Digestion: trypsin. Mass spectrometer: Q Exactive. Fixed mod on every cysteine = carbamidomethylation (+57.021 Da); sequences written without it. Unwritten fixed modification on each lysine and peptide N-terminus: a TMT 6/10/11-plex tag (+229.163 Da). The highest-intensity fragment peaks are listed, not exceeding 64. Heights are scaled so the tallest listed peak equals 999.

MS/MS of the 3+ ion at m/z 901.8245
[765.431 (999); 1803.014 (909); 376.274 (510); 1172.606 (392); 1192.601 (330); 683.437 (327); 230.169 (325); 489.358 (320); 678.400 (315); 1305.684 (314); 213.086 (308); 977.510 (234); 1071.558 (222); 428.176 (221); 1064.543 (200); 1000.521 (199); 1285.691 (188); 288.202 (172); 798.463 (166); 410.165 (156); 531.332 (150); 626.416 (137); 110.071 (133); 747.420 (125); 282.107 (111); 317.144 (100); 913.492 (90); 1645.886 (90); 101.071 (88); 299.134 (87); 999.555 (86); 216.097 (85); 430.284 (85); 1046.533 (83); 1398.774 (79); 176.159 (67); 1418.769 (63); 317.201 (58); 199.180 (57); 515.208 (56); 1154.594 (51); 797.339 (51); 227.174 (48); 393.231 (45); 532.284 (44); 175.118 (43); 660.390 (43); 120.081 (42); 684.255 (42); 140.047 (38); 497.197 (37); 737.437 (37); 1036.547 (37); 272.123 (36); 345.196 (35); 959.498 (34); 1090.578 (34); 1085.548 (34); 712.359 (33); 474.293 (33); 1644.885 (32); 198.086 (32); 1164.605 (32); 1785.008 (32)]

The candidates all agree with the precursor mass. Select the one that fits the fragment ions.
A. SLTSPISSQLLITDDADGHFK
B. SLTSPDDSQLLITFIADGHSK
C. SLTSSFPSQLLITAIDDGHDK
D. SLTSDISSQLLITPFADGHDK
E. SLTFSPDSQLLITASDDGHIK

Which one? E, SLTFSPDSQLLITASDDGHIK. b and y ion matches: 6 for A, 5 for B, 6 for C, 5 for D and 22 for E.

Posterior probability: 99%
Peak labels:
101.071,imm. Q
110.071,imm. H
120.081,imm. F
198.086,internal-SQ-H2O
199.180,internal-LL-CO
213.086,internal-PD
216.097,internal-SQ
227.174,internal-LL
230.169,intact tag
317.201,b1
376.274,y1
428.176,internal-PDSQ
430.284,b2
489.358,y2
531.332,b3
626.416,y3
660.390,b4-H2O
678.400,b4
683.437,y4
737.437,a5
747.420,b5-H2O
765.431,b5
798.463,y5
913.492,y6
959.498,b7-H2O
977.510,b7
1000.521,y7
1036.547,a8
1046.533,b8-H2O
1064.543,b8
1071.558,y8
1154.594,y9-H2O
1164.605,b20++
1172.606,y9
1192.601,b9
1285.691,y10
1305.684,b10
1398.774,y11
1418.769,b11